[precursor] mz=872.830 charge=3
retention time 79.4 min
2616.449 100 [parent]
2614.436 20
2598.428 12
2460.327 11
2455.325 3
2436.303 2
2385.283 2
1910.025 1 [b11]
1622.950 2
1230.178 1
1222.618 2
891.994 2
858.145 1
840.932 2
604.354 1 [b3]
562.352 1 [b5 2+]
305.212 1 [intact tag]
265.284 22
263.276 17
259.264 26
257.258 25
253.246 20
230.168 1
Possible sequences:
1. [TMTpro]-AEVSK[TMTpro]LEQQC[Carbamidomethyl]QQQK[TMTpro] (possible)
Measured neutral mass: 2615.468 Da

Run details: Taxonomy: Cricetulus griseus. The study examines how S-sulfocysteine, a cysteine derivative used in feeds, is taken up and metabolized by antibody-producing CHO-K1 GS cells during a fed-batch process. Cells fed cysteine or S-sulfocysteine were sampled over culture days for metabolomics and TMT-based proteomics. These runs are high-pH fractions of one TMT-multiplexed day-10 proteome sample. Sample conditions: run type: fraction series; strain: CHO-K1 GS; material: cells; extract: tryptic peptides, high pH reversed-phase fraction; fraction: fraction 3. Proteins were digested with trypsin. Instrument: timsTOF Pro.